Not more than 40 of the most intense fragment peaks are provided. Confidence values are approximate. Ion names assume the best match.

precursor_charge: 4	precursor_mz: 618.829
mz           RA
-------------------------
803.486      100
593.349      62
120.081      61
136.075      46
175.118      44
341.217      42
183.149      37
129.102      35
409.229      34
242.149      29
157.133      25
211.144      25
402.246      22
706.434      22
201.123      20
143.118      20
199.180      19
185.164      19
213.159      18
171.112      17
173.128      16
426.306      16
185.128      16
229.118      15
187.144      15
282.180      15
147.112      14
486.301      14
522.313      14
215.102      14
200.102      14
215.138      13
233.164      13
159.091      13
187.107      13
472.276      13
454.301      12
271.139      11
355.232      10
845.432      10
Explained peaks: 175.118 y1 +R, 409.229 y3 +PH, 522.313 y4 +L, 593.349 y5 +A, 706.434 y6 +I, 803.486 y7 +P, 402.246 y7²⁺, 215.102 b2 +VN[Deamidated], 187.107 a2, 242.149 internal GLA, 282.180 internal ALP, 355.232 internal GLAL, 136.075 immonium Y
Suggested sequence: VN[Deamidated]IIGEHTDYN[Deamidated]GGLALPIALPHR
Certainty: fairly confident
Could also be: n/a
Modifications: deamidation on N2 and deamidation on N11
Molecular formula: C111H174N30O34
Calculated mass: 2471.2809 Da
Intensity explained: 44%
Cleavages seen: 7 of 22
Neutral mass: 2471.287 Da
Order not fixed by the main ion series: V1-N2, I3-L16, P21-H22

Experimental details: Conditions of this sample: organism: Homo sapiens; material: ancient dental calculus; protein fraction: insoluble (GuHCl). For digestion, trypsin was used.